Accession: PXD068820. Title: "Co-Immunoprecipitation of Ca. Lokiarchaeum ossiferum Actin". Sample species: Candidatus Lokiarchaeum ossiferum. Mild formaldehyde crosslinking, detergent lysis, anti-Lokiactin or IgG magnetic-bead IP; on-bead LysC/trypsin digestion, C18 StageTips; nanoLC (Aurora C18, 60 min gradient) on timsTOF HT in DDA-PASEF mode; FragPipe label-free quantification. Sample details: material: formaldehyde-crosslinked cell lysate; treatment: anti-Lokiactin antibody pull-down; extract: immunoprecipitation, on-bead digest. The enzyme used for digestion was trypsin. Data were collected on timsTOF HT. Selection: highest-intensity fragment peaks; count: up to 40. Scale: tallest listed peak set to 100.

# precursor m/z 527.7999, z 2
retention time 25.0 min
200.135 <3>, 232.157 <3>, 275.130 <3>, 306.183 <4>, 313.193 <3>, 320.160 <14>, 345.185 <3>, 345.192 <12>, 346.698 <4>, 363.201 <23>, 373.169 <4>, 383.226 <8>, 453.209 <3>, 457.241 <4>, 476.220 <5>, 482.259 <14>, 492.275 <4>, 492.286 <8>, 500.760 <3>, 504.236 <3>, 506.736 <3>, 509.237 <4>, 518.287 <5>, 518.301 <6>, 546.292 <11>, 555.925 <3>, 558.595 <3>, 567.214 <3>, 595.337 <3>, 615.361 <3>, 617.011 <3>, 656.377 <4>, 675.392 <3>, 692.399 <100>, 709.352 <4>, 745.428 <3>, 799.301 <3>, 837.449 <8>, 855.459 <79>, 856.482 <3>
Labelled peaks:
ion	m/z
y6	692.399
y7	855.459
b3	363.201
y4	482.259
b3-H2O	345.192
PITAY internal	546.292
y7-H2O	837.449
PITA internal	383.226
y8++	492.286
y6++	346.698
b6-H2O	656.377
b7	745.428
y5	595.337
Putative peptide: AKYPITAYK (0.99)
Modifications: none
Calculated mass: 1053.5859 Da
Precursor error: -0.6 ppm
Intensity explained: 73%
Bond coverage: 6 of 8
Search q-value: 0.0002
Protein match: DUF11 domain-containing protein (NEF87_004105, A0ABY6HWE5)
Residues: 615-623
Species: Candidatus Lokiarchaeum
Neutral mass: 1053.585 Da